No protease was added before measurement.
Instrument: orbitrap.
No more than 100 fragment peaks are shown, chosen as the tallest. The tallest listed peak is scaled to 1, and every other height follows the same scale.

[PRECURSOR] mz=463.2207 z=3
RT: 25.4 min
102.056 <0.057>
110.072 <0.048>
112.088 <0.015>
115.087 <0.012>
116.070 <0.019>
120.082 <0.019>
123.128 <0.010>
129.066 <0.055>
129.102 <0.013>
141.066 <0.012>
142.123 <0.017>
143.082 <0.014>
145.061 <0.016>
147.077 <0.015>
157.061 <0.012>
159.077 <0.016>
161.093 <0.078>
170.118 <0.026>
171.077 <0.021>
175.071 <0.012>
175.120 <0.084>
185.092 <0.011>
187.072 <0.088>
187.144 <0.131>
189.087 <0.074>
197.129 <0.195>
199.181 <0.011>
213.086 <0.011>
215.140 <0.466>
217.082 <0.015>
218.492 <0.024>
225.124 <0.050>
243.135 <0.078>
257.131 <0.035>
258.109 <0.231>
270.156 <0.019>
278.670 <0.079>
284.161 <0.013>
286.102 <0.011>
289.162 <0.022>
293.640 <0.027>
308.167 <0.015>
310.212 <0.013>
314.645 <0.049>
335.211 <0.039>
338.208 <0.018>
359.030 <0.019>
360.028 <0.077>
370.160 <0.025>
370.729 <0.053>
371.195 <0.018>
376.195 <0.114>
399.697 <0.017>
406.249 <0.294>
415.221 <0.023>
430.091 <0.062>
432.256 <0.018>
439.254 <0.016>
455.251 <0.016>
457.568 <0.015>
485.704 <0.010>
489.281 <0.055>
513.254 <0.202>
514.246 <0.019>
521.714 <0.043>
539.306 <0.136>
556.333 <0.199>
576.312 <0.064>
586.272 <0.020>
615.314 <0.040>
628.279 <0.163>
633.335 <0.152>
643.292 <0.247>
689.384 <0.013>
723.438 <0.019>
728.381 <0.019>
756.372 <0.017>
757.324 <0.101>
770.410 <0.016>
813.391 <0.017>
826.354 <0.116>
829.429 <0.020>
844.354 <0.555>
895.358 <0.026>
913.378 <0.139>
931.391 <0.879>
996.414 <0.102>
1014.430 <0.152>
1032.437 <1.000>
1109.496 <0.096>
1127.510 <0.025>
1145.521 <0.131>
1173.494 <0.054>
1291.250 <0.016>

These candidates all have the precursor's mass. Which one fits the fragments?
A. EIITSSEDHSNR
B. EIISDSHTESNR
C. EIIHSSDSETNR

A - EIITSSEDHSNR. Matched b and y ions stand at 13 for A, 6 for B and 6 for C.

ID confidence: 99%
Fragment matches:
mz,ion
102.06,a1
110.07,imm(H)
112.09,imm(R-NH3)
147.08,internal-SS-CO
157.06,internal-SS-H2O
161.09,internal-TS-CO
171.08,internal-TS-H2O
175.07,internal-SS
175.12,y1
189.09,internal-TS
215.14,a2
217.08,internal-SE
225.12,b2-H2O
243.14,b2
257.13,y4++
289.16,y2
314.65,y5++
338.21,b3-H2O
370.16,y6-H2O++
376.20,y3
439.25,b4-H2O
513.25,y4
628.28,y5
757.32,y6
844.35,y7
913.38,y8-H2O
931.39,y8
1014.43,y9-H2O
1032.44,y9
1127.51,y10-H2O
1145.52,y10